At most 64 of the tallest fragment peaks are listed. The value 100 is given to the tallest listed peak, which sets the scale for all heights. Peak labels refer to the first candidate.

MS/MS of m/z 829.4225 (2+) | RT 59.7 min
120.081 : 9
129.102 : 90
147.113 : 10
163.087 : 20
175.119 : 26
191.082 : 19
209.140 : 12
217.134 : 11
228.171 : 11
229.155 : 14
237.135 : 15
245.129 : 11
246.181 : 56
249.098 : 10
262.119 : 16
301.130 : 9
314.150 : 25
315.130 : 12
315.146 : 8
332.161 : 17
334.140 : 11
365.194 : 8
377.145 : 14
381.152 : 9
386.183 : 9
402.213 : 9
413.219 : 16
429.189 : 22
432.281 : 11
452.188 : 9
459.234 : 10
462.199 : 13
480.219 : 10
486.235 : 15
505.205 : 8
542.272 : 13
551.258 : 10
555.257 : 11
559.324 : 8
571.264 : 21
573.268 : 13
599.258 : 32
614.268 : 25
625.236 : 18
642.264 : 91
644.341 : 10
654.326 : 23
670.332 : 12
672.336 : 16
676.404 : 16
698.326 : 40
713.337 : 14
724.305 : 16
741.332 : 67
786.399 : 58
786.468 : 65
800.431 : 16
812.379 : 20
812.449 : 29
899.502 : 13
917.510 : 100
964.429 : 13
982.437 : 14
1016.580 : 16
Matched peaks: 246.181 (y2+ +KV) | 432.281 (y4+ +SV) | 676.404 (y6+ +PF) | 917.510 (y9+ +PGS) | 1016.580 (y10+ +V) | 191.082 (b1+ +[Carbamyl]-F) | 262.119 (b2+ +A) | 377.145 (b3+ +D) | 505.205 (b4+ +Q) | 642.264 (b5+ +H) | 741.332 (b6+ +V) | 982.437 (b9+ +PGS) | 228.171 (y2-H2O+) | 229.155 (y2-NH3+) | 899.502 (y9-H2O+) | 625.236 (b5-NH3+) | 724.305 (b6-NH3+) | 964.429 (b9-H2O+) | 698.326 (b13-NH3++) | 163.087 (a1+) | 614.268 (a5+) | 713.337 (a6+) | 209.140 (internal-HV-CO) | 217.134 (internal-PF-CO) | 237.135 (internal-HV) | 245.129 (internal-PF) | 314.150 (internal-SPF-H2O) | 315.130 (internal-ADQ) | 332.161 (internal-SPF) | 365.194 (internal-QHV) | 381.152 (internal-DQH) | 452.188 (internal-ADQH) | 480.219 (internal-DQHV) | 486.235 (internal-PGSPF) | 559.324 (internal-PFSVK) | 573.268 (internal-PGSPFS) | 120.081 (imm. F)
Assignment: [Carbamyl]-FADQHVPGSPFSVKV
Confidence: firm
Runners-up: n/a
PTMs: carbamylation on the N-terminus
Elemental formula: C76H112N20O22
Precursor mass error: +2.7 ppm
Intensity explained: 58%
Measured neutral mass: 1656.830 Da

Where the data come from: The analysed material came from Homo sapiens. Conditions of this sample: clinical group: histologically normal; time: adult; material: monocytes; extract: basic reversed-phase peptide fractionation; method: basic reversed-phase fractionation, LTQ Orbitrap Elite; fraction: 22. The fragmentation method was HCD.